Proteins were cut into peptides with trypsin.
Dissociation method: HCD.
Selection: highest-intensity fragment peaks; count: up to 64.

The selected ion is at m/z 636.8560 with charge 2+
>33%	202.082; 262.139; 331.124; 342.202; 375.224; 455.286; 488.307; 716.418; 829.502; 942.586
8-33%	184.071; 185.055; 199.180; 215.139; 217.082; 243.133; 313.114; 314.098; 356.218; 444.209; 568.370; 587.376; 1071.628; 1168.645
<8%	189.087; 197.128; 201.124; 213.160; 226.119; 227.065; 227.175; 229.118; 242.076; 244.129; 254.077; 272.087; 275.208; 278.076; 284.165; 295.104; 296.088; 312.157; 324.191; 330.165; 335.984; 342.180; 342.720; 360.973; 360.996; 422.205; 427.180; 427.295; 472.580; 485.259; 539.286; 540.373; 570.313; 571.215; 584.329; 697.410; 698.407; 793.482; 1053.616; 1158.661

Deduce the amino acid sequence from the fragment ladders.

Precursor neutral mass is 1271.697 Da (m/z 636.8560, charge state 2+).

y fragments, read from the C-terminus, starting with one water and one proton (19.018):
y2 262.139: +243.121 = a gap consistent with D + K, or R + S
y3 375.224: +113.085 = L/I
y4 488.307: +113.083 = L/I
y5 587.376: +99.069 = V
y6 716.418: +129.042 = E
y7 829.502: +113.084 = L/I
y8 942.586: +113.084 = L/I
y9 1071.628: +129.042 = E
y10 1158.661: +87.033 = S
Subtracting the last y ion from MH+: 114.04 = N

b ladder as read from the N-terminus, with a proton (1.007) as the base:
b2 202.082: +201.075 = a gap consistent with N + S
b3 331.124: +129.042 = E
b4 444.209: +113.085 = L/I

These steps get as far as NSELLEVLL[243.121 Da], leaving the gaps open. Read L as L or I.

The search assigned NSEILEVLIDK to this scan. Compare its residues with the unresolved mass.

- DK: calculated 243.122, observed 243.121
Its calculated mass is 1271.697 Da, and the precursor gives 1271.697.

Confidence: very strong
Labelled peaks: 184.071 -> b2-18, 185.055 -> b2-17, 189.087 -> internal SE-28, 199.180 -> internal IL-28, 201.124 -> internal EV-28, 202.082 -> b2, 213.160 -> internal VL, 215.139 -> internal EI-28, 217.082 -> internal SE, 227.175 -> internal IL, 229.118 -> internal EV, 243.133 -> internal EI, 244.129 -> y2-18, 262.139 -> y2, 312.157 -> internal SEI-18, 313.114 -> b3-18, 314.098 -> b3-17, 324.191 -> internal LEV-18, 330.165 -> internal SEI, 331.124 -> b3, 342.202 -> internal LEV, 356.218 -> internal EIL, 375.224 -> y3, 427.180 -> b4-17, 444.209 -> b4, 455.286 -> internal ILEV, 485.259 -> internal EILE, 488.307 -> y4, 539.286 -> b5-18, 587.376 -> y5, 698.407 -> y6-18, 716.418 -> y6, 829.502 -> y7, 942.586 -> y8, 1053.616 -> y9-18, 1071.628 -> y9, 1158.661 -> y10